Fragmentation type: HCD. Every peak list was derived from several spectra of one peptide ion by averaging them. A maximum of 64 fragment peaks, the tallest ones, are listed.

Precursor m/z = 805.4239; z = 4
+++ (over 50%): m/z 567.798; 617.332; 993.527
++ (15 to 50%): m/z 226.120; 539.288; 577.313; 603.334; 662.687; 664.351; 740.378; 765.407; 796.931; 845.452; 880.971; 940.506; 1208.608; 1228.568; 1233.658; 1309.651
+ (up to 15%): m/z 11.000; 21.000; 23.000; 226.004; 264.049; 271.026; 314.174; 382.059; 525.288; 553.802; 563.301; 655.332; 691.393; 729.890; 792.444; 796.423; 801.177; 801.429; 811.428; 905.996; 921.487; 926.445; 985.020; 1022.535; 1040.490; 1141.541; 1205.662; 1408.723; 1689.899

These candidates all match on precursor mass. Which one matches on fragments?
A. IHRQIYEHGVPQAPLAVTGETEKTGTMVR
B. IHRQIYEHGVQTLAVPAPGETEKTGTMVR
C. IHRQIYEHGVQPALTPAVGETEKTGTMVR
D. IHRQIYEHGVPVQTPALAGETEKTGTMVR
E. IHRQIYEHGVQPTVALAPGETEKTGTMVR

The answer is IHRQIYEHGVPQAPLAVTGETEKTGTMVR, option A. Series b and y, matched ions: 25 for A, 15 for B, 20 for C, 15 for D and 18 for E.

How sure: 99%
Matched peaks: {"226.12": "internal PQ", "314.17": "b7+++", "539.29": "b8++", "563.30": "y5", "567.80": "b9++", "617.33": "b10++", "655.33": "y12++", "662.69": "y19+++", "664.35": "y6", "729.89": "b12++", "740.38": "y14++", "765.41": "b13++", "792.44": "y7", "796.93": "y15++", "801.18": "p-NH3++++", "801.43": "p-NH3++++ isotope", "845.45": "y16++", "880.97": "y17++", "906.00": "b16++", "921.49": "y8", "940.51": "b7", "985.02": "y19-NH3++", "993.53": "y19++", "1022.54": "y9", "1205.66": "a10", "1208.61": "y11", "1233.66": "b10", "1309.65": "y12", "1408.72": "y13", "1689.90": "y16"}